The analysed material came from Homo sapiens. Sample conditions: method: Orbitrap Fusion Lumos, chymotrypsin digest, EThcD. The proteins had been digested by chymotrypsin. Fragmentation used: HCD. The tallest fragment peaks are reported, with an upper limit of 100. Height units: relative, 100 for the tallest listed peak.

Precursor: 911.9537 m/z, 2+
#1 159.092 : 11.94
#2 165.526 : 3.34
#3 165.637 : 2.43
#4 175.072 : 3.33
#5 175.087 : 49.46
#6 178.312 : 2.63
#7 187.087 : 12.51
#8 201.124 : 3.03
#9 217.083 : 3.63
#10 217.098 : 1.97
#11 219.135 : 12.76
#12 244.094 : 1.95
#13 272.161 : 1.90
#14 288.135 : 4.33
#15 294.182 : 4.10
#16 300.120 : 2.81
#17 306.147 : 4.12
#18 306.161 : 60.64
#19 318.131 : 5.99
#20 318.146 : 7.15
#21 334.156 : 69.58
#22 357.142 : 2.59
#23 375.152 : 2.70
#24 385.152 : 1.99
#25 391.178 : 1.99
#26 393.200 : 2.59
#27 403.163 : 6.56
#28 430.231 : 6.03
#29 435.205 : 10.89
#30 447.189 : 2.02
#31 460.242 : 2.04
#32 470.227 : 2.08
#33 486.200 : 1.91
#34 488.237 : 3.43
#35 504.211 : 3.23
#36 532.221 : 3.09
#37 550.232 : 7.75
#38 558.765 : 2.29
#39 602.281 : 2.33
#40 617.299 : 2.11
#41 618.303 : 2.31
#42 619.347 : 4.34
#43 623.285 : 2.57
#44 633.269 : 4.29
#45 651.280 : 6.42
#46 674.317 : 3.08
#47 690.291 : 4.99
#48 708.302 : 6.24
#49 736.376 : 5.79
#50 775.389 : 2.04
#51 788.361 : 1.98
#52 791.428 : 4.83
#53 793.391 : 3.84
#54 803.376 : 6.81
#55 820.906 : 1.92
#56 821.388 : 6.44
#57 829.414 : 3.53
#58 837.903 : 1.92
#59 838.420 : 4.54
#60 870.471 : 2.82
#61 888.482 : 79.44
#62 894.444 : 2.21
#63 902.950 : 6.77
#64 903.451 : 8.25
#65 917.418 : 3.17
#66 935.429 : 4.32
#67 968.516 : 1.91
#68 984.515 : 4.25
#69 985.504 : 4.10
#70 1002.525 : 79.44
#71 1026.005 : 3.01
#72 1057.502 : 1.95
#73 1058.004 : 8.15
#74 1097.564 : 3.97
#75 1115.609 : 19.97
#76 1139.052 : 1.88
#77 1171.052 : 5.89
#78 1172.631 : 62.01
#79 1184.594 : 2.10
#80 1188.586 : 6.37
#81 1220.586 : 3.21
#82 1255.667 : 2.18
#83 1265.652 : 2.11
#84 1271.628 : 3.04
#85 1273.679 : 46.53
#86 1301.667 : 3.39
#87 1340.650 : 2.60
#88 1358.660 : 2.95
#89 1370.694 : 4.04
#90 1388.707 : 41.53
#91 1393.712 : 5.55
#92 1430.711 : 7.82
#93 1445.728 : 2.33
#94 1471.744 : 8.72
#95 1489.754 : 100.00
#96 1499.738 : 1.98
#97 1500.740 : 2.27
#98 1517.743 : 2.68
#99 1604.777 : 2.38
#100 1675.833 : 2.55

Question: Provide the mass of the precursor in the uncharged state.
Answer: By the relation M = (m/z − 1.00728) × 2, M is 1821.893 Da.

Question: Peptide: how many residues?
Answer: Number of residues: 16.

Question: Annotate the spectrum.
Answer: y2 +SL at 219.135 | y4 +SS at 393.200 | y7 +RIE at 791.428 | y8 +P at 888.482 | y9 +N at 1002.525 | y10 +I at 1115.609 | y11 +G at 1172.631 | y12 +T at 1273.679 | y13 +D at 1388.707 | y14 +T at 1489.754 | y15 +W at 1675.833 | y15^2+ at 838.420 | b2 +FW at 334.156 | b3 +T at 435.205 | b4 +D at 550.232 | b5 +T at 651.280 | b6 +G at 708.302 | b7 +I at 821.388 | b8 +N at 935.429 | b10 +PR at 1188.586 | b11 +I at 1301.667 | b12 +E at 1430.711 | b13 +S at 1517.743 | b14 +S at 1604.777 | y2-H2O at 201.124 | y8-H2O at 870.471 | y9-H2O at 984.515 | y9-NH3 at 985.504 | y12-H2O at 1255.667 | y13-H2O at 1370.694 | y14-H2O at 1471.744 | y14-H2O^2+ at 736.376 | y15-H2O^2+ at 829.414 | b4-H2O at 532.221 | b5-H2O at 633.269 | b6-H2O at 690.291 | b7-H2O at 803.376 | b8-H2O at 917.418 | b13-H2O at 1499.738 | a5 at 623.285 | a7 at 793.391 | precursor-H2O^2+ at 902.950 | int. SS at 175.072 | int. TD at 217.083 | int. TGI at 272.161 | int. WT at 288.135 | int. TDT-H2O at 300.120 | int. TDT at 318.131 | int. TDTG at 375.152 | int. WTD-H2O at 385.152 | int. WTD at 403.163 | int. WTDT at 504.211 | immonium W at 159.092 | precursor-H2O^2+ isotope at 903.451 | b13-H2O isotope at 1500.740

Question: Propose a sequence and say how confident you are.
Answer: FWTDTGINPRIESSSL 99%

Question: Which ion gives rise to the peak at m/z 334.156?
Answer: m/z 334.156 corresponds to b2, i.e. the first 2 residues (FW), charge 1+.

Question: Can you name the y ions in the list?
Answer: y2, y4, y7, y8, y9, y10, y11, y12, y13, y14 and y15.

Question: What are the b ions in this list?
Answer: b2, b3, b4, b5, b6, b7, b8, b10, b11, b12, b13 and b14.